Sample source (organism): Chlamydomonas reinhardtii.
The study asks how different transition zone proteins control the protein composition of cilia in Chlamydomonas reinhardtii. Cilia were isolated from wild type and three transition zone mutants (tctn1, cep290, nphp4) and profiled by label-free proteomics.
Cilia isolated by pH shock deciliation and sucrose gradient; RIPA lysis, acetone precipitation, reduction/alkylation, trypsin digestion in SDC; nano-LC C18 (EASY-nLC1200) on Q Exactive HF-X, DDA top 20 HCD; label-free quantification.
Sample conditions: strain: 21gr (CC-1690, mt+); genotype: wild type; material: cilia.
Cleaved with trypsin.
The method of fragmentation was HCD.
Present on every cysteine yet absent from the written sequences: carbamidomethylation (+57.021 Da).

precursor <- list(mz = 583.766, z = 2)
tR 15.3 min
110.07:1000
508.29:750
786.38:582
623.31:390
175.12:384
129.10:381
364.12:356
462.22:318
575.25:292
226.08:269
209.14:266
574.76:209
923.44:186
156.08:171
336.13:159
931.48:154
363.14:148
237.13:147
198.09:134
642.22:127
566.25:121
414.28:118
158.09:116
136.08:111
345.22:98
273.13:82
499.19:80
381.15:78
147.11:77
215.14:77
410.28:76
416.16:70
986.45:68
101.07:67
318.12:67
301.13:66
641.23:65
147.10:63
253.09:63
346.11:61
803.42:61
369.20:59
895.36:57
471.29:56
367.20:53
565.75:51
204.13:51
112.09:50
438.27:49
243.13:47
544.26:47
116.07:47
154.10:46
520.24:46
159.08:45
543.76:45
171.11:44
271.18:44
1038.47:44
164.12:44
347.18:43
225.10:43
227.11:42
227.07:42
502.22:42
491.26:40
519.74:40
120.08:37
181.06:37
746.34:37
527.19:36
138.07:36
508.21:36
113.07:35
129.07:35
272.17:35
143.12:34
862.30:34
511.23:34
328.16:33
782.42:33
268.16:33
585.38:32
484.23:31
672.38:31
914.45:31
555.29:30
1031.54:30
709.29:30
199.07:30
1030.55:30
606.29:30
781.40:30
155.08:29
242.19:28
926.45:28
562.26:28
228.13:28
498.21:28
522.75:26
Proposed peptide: QDHYDYGLR (very high, 99%)
Modifications: none
Formula: C51H71N15O17
Calculated monoisotopic mass: 1165.5152 Da
Intensity explained: 61%
Bonds covered: 7 of 8
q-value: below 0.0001
From protein: Dynein-1-beta heavy chain, flagellar inner arm I1 complex (DHC10, Q9MBF8)
Organism: Chlamydomonas reinhardtii
Annotated peaks:
101.07,a1
110.07,imm H
112.09,imm R-NH3
136.08,imm Y
143.12,internal-GL-CO
158.09,y1-NH3
171.11,internal-GL
175.12,y1
225.10,internal-DH-CO
226.08,b2-H2O
227.07,b2-NH3
253.09,internal-DH
271.18,y2-NH3
273.13,internal-HY-CO
301.13,internal-HY
345.22,y3
363.14,b3-H2O
364.12,b3-NH3
381.15,b3
416.16,internal-DHY
462.22,y7^2+
491.26,y4-NH3
508.29,y4
519.74,y8^2+
520.24,y8^2+ iso1
527.19,b4-NH3
574.76,prec-H2O^2+
575.25,prec-NH3^2+
606.29,y5-NH3
623.31,y5
641.23,b5-H2O
642.22,b5-NH3
786.38,y6
862.30,b7-NH3
923.44,y7
1038.47,y8
Further peaks fit a co-eluting peptide: HVQMLNNVGR, charge 2, m/z 584.30; its peaks: b2 237.13, y6 672.38, y7 803.42, y8 931.48, y9 1030.55